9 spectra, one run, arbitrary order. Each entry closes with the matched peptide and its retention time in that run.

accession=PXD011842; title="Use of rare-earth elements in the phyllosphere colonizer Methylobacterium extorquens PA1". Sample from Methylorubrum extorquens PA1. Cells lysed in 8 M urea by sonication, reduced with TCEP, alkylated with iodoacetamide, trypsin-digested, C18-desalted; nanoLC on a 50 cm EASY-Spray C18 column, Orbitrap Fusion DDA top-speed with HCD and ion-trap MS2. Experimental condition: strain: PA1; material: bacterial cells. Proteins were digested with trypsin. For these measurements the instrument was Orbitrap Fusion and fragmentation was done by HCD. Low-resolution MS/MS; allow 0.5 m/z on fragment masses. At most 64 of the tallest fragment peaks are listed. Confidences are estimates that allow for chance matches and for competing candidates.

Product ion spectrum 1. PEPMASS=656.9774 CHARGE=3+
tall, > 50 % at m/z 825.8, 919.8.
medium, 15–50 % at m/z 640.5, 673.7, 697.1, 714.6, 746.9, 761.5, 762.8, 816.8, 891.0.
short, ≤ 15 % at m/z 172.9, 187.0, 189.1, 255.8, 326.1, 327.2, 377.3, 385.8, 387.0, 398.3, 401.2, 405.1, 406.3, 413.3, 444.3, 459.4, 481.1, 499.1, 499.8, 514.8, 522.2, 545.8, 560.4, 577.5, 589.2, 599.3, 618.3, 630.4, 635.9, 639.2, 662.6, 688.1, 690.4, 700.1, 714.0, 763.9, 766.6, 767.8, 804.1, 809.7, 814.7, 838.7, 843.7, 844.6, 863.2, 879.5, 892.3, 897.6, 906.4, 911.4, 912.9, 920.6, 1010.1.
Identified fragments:
| m/z | ion |
|---|---|
| 522.2 | y4 |
| 879.5 | y7 |
| 640.5 | y10^2+ |
| 697.1 | y11^2+ |
| 761.5 | y12^2+ |
| 825.8 | y13^2+ |
| 891.0 | y14^2+ |
| 919.8 | y15^2+ |
| 189.1 | b2 |
| 690.4 | b6 |
| 545.8 | b9^2+ |
Interpretation: MGMQELRDELEDLSFR
Confidence: 99%
Next best: none
Recorded at 90.0 min

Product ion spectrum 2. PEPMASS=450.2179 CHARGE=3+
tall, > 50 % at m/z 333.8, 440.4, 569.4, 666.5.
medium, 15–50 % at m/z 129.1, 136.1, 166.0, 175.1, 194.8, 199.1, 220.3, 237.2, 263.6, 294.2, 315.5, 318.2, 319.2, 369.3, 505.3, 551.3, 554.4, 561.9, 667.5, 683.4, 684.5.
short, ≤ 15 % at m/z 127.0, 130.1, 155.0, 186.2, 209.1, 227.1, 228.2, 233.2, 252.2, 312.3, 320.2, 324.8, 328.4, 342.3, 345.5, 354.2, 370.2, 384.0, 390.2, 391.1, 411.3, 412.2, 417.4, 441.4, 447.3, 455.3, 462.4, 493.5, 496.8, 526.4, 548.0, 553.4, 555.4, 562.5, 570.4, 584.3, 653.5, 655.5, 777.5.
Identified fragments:
| m/z | ion |
|---|---|
| 175.1 | y1 |
| 312.3 | y2 |
| 369.3 | y3 |
| 440.4 | y4 |
| 569.4 | y5 |
| 666.5 | y6 |
| 333.8 | y6^2+ |
| 237.2 | b2 |
| 294.2 | b3 |
| 554.4 | b5 |
| 683.4 | b6 |
| 342.3 | b6^2+ |
| 455.3 | b8^2+ |
| 551.3 | y5-H2O |
| 526.4 | a5 |
| 136.1 | immonium Y |
| 370.2 | y3 M+1 |
| 441.4 | y4 M+1 |
| 555.4 | b5 M+1 |
| 570.4 | y5 M+1 |
| 667.5 | y6 M+1 |
| 684.5 | b6 M+1 |
Interpretation: VHGPYEPEAGHR
Confidence: 99%
Next best: none
Recorded at 12.5 min

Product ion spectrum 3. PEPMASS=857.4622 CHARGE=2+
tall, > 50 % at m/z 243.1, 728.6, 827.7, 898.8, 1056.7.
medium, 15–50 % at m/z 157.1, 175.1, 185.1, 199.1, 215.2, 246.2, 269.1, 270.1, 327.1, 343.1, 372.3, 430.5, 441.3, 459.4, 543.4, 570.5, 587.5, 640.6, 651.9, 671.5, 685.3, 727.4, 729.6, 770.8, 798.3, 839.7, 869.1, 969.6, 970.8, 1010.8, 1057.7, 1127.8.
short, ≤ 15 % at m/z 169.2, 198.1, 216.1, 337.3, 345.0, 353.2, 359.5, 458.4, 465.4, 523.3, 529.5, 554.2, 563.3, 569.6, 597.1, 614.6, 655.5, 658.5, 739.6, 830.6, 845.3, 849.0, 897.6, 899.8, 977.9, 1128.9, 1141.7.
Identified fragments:
| m/z | ion |
|---|---|
| 175.1 | y1 |
| 246.2 | y2 |
| 359.5 | y3 |
| 430.5 | y4 |
| 543.4 | y5 |
| 671.5 | y6 |
| 728.6 | y7 |
| 827.7 | y8 |
| 898.8 | y9 |
| 969.6 | y10 |
| 1056.7 | y11 |
| 1127.8 | y12 |
| 243.1 | b2 |
| 372.3 | b3 |
| 459.4 | b4 |
| 587.5 | b5 |
| 658.5 | b6 |
| 157.1 | y1-H2O |
| 441.3 | b4-H2O |
| 727.4 | b7-H2O |
| 215.2 | a2 |
| 729.6 | y7 M+1 |
| 899.8 | y9 M+1 |
| 970.8 | y10 M+1 |
| 1057.7 | y11 M+1 |
| 1128.9 | y12 M+1 |
Interpretation: LEESQASAAVGQIALAR
Confidence: 99%
Next best: none
Recorded at 61.8 min

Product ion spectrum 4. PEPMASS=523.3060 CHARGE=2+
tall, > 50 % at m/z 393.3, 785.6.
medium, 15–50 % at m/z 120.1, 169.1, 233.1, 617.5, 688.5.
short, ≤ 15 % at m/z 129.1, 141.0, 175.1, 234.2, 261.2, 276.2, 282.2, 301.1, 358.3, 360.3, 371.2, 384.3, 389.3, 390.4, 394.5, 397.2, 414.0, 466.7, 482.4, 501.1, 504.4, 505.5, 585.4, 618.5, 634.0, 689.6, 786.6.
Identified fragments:
| m/z | ion |
|---|---|
| 175.1 | y1 |
| 276.2 | y2 |
| 389.3 | y3 |
| 504.4 | y4 |
| 617.5 | y5 |
| 688.5 | y6 |
| 785.6 | y7 |
| 393.3 | y7^2+ |
| 466.7 | y8^2+ |
| 261.2 | b2 |
| 233.1 | a2 |
| 120.1 | immonium F |
| 390.4 | y3 M+1 |
| 505.5 | y4 M+1 |
| 618.5 | y5 M+1 |
| 689.6 | y6 M+1 |
| 786.6 | y7 M+1 |
Interpretation: IFPAIDITR
Confidence: 99%
Next best: none
Recorded at 70.0 min

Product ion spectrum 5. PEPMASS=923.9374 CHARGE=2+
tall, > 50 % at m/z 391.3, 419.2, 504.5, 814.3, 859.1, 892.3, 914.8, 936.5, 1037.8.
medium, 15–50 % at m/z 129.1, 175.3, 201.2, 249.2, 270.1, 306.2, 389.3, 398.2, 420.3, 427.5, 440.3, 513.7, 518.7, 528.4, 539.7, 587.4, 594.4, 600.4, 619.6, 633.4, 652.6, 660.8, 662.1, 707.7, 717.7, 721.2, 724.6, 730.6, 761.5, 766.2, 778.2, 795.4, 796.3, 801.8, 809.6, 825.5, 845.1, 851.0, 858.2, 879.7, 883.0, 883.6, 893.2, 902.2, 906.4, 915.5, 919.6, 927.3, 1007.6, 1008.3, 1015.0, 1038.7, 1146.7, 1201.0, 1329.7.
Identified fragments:
| m/z | ion |
|---|---|
| 175.3 | y1 |
| 619.6 | y5 |
| 879.7 | y7 |
| 936.5 | y8 |
| 1007.6 | y9 |
| 845.1 | y14^2+ |
| 270.1 | y2-H2O |
| 389.3 | b4 or y3 |
| 504.5 | y4 or y9^2+ |
| 914.8 | prec-H2O^2+ |
Interpretation: SATEC(cam)YKAGIFDDTLR
Confidence: 99%
Next best: none
Recorded at 54.3 min

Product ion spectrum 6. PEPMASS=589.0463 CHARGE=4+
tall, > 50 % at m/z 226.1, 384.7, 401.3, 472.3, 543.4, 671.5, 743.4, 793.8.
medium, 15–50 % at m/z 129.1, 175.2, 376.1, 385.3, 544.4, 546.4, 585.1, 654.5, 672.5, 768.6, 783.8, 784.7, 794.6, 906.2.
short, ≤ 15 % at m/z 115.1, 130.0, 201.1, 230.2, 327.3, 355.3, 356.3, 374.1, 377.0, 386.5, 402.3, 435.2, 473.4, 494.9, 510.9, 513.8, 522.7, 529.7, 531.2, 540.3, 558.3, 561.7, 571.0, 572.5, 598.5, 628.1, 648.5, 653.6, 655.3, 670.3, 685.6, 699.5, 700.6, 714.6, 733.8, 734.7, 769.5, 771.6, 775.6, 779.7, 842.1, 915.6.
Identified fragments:
| m/z | ion |
|---|---|
| 175.2 | y1 |
| 401.3 | y3 |
| 472.3 | y4 |
| 543.4 | y5 |
| 768.6 | y7 |
| 230.2 | b2 |
| 558.3 | b6 |
| 685.6 | b14^2+ |
| 793.8 | b16^2+ |
| 906.2 | b18^2+ |
| 540.3 | b6-H2O |
| 784.7 | b16-H2O^2+ |
| 561.7 | y16^3+ or b17^3+ |
| 654.5 | b7-NH3 or y6-NH3 |
| 671.5 | y6 or b7 |
| 842.1 | y16^2+ or b17^2+ |
| 402.3 | y3 M+1 |
| 473.4 | y4 M+1 |
| 544.4 | y5 M+1 |
| 769.5 | y7 M+1 |
Interpretation: TKGSPSITDKPAGEDTPQAAPER
Confidence: 99%
Next best: none
Recorded at 25.7 min

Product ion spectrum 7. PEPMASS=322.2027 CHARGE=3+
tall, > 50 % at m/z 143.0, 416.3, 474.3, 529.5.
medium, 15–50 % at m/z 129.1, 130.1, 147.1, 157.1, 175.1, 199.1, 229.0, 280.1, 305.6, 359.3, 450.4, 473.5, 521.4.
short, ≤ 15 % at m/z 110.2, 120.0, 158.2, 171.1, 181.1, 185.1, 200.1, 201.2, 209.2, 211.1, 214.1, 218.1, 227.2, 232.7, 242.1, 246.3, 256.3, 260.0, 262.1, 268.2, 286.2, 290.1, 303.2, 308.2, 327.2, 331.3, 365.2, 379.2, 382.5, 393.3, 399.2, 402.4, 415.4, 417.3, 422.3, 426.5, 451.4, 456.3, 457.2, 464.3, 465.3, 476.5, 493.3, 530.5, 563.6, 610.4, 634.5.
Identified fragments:
| m/z | ion |
|---|---|
| 147.1 | y1 |
| 218.1 | y2 |
| 331.3 | y3 |
| 402.4 | y4 |
| 473.5 | y5 |
| 610.4 | y6 |
| 305.6 | y6^2+ |
| 426.5 | y9^2+ |
| 185.1 | b2 |
| 634.5 | b7 |
| 129.1 | y1-H2O |
| 201.2 | y2-NH3 |
| 157.1 | a2 |
| 214.1 | a3 |
| 110.2 | immonium H |
Interpretation: IAGIHAALAK
Confidence: 99%
Next best: none
Recorded at 28.9 min

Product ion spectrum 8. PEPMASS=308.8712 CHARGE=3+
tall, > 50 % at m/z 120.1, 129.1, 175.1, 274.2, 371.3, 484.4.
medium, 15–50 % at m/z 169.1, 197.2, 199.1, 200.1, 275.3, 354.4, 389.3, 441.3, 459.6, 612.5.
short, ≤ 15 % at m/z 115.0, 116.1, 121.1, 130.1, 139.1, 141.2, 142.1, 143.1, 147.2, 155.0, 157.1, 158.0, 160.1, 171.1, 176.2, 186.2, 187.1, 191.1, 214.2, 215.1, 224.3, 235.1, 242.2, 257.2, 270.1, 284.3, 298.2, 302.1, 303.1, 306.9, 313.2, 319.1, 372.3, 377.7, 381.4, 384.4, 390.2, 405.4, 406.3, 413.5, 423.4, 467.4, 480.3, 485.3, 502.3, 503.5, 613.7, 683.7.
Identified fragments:
| m/z | ion |
|---|---|
| 175.1 | y1 |
| 274.2 | y2 |
| 371.3 | y3 |
| 186.2 | y3^2+ |
| 484.4 | y4 |
| 612.5 | y5 |
| 306.9 | y5^2+ |
| 377.7 | y7^2+ |
| 406.3 | y8^2+ |
| 171.1 | b2 |
| 242.2 | b3 |
| 313.2 | b4 |
| 441.3 | b5 |
| 158.0 | y1-NH3 |
| 143.1 | a2 |
| 214.2 | a3 |
| 372.3 | y3 M+1 |
| 485.3 | y4 M+1 |
| 613.7 | y5 M+1 |
Interpretation: LGAAKLPVR
Confidence: 99%
Next best: none
Recorded at 27.1 min

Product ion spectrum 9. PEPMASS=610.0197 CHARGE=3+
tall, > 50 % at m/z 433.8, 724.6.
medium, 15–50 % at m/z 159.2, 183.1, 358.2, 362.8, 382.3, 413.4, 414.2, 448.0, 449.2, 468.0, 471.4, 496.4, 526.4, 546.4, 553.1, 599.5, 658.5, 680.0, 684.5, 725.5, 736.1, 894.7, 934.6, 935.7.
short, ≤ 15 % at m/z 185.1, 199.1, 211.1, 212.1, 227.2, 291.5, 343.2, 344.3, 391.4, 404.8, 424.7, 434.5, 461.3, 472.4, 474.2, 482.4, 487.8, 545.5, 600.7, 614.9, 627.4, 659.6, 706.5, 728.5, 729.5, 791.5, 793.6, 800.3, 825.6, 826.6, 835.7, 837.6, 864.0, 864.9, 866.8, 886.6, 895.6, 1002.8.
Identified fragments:
| m/z | ion |
|---|---|
| 526.4 | y4 |
| 724.6 | y6 |
| 362.8 | y6^2+ |
| 837.6 | y7 |
| 934.6 | y8 |
| 468.0 | y8^2+ |
| 736.1 | y13^2+ |
| 800.3 | y14^2+ |
| 835.7 | y15^2+ |
| 864.0 | y16^2+ |
| 159.2 | b2 |
| 358.2 | b4 |
| 471.4 | b5 |
| 684.5 | b7 |
| 391.4 | b8^2+ |
| 894.7 | b9 |
| 448.0 | b9^2+ |
| 496.4 | b10^2+ |
| 553.1 | b11^2+ |
| 706.5 | y6-H2O |
| 627.4 | y5 or b6 |
| 472.4 | b5 M+1 |
| 725.5 | y6 M+1 |
| 895.6 | b9 M+1 |
| 935.7 | y8 M+1 |
Interpretation: TGAQIRGPIPLPTHIEK
Confidence: 99%
Next best: none
Recorded at 48.5 min